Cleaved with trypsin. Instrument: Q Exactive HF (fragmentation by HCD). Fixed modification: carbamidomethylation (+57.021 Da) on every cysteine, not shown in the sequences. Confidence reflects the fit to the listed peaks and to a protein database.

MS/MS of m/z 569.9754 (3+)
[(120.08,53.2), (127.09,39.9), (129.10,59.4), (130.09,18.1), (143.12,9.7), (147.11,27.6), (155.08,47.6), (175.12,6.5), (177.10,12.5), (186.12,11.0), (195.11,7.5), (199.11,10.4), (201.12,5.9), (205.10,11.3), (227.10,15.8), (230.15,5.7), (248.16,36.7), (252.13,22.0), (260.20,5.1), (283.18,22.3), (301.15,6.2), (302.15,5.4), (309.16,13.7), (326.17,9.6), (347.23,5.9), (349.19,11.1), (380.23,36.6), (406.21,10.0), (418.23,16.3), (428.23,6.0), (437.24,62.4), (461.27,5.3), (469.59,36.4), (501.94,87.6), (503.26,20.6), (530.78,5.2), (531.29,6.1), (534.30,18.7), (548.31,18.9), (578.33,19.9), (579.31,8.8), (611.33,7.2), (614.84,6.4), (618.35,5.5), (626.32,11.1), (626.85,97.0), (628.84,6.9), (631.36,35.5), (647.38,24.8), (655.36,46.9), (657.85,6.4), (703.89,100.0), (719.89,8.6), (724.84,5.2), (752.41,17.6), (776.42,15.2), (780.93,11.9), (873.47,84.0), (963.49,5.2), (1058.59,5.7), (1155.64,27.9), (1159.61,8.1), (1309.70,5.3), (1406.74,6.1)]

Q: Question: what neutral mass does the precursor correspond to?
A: Using (m/z − 1.00728) × 3, the mass is 1706.904 Da.

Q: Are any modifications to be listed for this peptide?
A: No.

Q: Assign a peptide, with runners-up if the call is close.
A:
* FGPPGPPGKPEVSNVTK 99%

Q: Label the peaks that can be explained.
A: 147.11 (y(1)) | 248.16 (y(2)) | 347.23 (y(3)) | 461.27 (y(4)) | 548.31 (y(5)) | 647.38 (y(6)) | 776.42 (y(7)) | 873.47 (y(8)) | 437.24 (y(8)²⁺) | 1058.59 (y(10)) | 1155.64 (y(11)) | 578.33 (y(11)²⁺) | 626.85 (y(12)²⁺) | 1309.70 (y(13)) | 655.36 (y(13)²⁺) | 703.89 (y(14)²⁺) | 469.59 (y(14)³⁺) | 752.41 (y(15)²⁺) | 501.94 (y(15)³⁺) | 780.93 (y(16)²⁺) | 205.10 (b(2)) | 302.15 (b(3)) | 418.23 (b(9)²⁺) | 129.10 (y(1)-H2O) | 130.09 (y(1)-NH3) | 230.15 (y(2)-H2O) | 531.29 (y(5)-NH3) | 428.23 (y(8)-H2O²⁺) | 177.10 (a(2)) | 127.09 (internal-GP-CO) | 155.08 (internal-GP) | 186.12 (internal-GK) | 195.11 (internal-PP) | 199.11 (internal-PE-CO) | 201.12 (internal-VT) | 227.10 (internal-PE) | 252.13 (internal-GPP) | 283.18 (internal-PGK) | 301.15 (internal-VSN) | 309.16 (internal-GPPG) | 326.17 (internal-PEV) | 349.19 (internal-PPGP) | 380.23 (internal-PPGK) | 406.21 (internal-PGPPG) | 503.26 (internal-PPGPPG) | 534.30 (internal-PGPPGK) | 626.32 (internal-PEVSNV) | 120.08 (immonium F)